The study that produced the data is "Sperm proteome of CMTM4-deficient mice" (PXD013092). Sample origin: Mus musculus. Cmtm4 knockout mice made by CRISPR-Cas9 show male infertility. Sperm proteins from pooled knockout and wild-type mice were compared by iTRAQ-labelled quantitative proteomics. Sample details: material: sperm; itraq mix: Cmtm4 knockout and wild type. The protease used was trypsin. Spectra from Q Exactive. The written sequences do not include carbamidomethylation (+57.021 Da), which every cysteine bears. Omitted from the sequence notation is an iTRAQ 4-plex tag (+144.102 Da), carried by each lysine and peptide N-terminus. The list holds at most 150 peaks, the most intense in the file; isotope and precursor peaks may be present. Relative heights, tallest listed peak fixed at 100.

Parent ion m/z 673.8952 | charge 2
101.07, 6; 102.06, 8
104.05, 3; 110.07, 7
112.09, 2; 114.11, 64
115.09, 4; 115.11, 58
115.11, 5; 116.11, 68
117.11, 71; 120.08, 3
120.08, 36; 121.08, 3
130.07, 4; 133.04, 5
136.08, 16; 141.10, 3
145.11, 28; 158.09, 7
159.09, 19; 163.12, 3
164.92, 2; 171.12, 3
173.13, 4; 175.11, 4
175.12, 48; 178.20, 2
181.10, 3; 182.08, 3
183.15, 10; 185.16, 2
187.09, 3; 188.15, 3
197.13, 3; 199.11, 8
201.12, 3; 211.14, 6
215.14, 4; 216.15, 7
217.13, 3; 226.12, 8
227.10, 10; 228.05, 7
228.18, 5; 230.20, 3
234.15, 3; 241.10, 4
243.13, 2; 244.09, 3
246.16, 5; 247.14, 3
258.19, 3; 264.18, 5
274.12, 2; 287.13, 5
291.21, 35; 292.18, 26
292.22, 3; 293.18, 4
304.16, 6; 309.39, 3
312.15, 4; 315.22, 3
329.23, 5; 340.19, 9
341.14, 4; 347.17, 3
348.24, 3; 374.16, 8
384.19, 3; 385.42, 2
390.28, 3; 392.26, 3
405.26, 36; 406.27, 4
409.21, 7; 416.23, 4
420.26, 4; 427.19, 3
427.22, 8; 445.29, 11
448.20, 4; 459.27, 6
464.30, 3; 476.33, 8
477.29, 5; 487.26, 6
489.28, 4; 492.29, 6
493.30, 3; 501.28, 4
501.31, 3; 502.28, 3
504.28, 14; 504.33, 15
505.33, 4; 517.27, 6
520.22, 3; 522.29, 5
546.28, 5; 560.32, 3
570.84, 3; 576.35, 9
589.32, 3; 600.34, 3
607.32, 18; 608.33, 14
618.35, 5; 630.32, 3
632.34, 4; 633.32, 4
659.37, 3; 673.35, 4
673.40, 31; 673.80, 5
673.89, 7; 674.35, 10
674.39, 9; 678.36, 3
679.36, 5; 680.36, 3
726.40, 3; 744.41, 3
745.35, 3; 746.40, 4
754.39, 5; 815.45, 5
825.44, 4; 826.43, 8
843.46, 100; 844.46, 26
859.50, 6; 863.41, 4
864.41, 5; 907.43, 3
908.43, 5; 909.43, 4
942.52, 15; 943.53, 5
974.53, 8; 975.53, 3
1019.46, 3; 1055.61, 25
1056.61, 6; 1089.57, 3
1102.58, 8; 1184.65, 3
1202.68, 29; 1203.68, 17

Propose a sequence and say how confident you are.
FLVPIESIER
Reliability: 0.99

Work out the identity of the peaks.
m/z 102.06: immonium E
m/z 112.09: immonium R-NH3
m/z 114.11: reporter
m/z 115.11: reporter
m/z 115.11: reporter
m/z 116.11: reporter
m/z 117.11: reporter
m/z 120.08: immonium F
m/z 121.08: immonium F iso1
m/z 145.11: tag ion
m/z 158.09: y1-NH3+
m/z 173.13: internal SI-CO
m/z 175.12: y1+
m/z 183.15: internal PI-CO
m/z 197.13: internal VP
m/z 201.12: internal SI
m/z 211.14: internal PI
m/z 215.14: internal IE-CO
m/z 243.13: internal IE
m/z 264.18: a1+
m/z 287.13: y2-NH3+
m/z 292.18: b1+
m/z 293.18: b1+ iso1
m/z 304.16: y2+
m/z 340.19: internal PIE
m/z 405.26: b2+
m/z 406.27: b2+ iso1
m/z 427.22: internal PIES
m/z 476.33: a3+
m/z 504.28: y4+
m/z 504.33: b3+
m/z 505.33: b3+ iso1
m/z 633.32: y5+
m/z 673.89: precursor++
m/z 674.39: precursor++ iso1
m/z 746.40: y6+
m/z 825.44: y7-H2O+
m/z 826.43: y7-NH3+
m/z 843.46: y7+
m/z 844.46: y7+ iso1
m/z 942.52: y8+
m/z 943.53: y8+ iso1
m/z 1055.61: y9+
m/z 1056.61: y9+ iso1

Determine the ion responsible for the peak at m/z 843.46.
That's y7+ at m/z 843.46, in other words the last 7 residues (PIESIER), charge 1+.

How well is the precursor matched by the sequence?
That is an error of +2.3 ppm, since the calculated m/z is 673.8936.